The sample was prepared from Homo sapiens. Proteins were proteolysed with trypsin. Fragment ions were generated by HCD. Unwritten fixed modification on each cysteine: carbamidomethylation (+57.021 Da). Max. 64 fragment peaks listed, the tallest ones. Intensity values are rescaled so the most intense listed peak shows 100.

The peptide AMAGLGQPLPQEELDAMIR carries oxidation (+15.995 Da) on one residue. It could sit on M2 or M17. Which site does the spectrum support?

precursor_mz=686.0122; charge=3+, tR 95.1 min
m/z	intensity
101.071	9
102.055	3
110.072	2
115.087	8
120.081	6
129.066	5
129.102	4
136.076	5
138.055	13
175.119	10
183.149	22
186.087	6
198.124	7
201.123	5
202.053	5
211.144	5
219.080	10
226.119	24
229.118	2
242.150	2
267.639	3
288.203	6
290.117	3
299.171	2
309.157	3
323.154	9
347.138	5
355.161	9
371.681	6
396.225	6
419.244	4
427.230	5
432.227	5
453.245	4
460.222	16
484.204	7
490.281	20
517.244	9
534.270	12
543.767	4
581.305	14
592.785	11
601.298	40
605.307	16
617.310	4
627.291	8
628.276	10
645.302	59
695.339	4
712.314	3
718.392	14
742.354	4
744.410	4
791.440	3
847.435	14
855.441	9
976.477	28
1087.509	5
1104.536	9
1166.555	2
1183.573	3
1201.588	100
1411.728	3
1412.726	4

Evidence: y10++ at 601.298, b7 at 645.302 and y10 at 1201.588. Fits M2. Does not fit M17. M2 is the site: AM[+15.9949]AGLGQPLPQEELDAMIR.

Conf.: 99%
Identified fragments: 1201.588 = y10; 645.302 = b7; 601.298 = y10++; 976.477 = y8; 226.119 = b3-CH4SO; 183.149 = internal PL-CO; 490.281 = y4; 605.307 = y5; 460.222 = b5; 847.435 = y7; 581.305 = b7-CH4SO; 718.392 = y6; 592.785 = y10-NH3++; 175.119 = y1; 628.276 = b7-NH3; 219.080 = b2; 855.441 = b9; 517.244 = b6; 355.161 = internal PQE; 101.071 = imm Q; 1104.536 = y9; 627.291 = b7-H2O; 484.204 = internal PQEE; 186.087 = internal GQ; 288.203 = y2; 396.225 = b5-CH4SO; 201.123 = internal LD-CO; 432.227 = a5; 347.138 = b4; 211.144 = internal PL; 129.066 = internal AG; 1087.509 = y9-NH3; 742.354 = b8; 543.767 = y9-H2O++; 617.310 = a7; 453.245 = b6-CH4SO; 419.244 = y3; 1412.726 = y12 isotope; 290.117 = b3; 1183.573 = y10-H2O; 1411.728 = y12; 791.440 = b9-CH4SO; 712.314 = internal PQEELD; 102.055 = imm E; 242.150 = internal AGL; 299.171 = internal LGQ; 229.118 = internal LD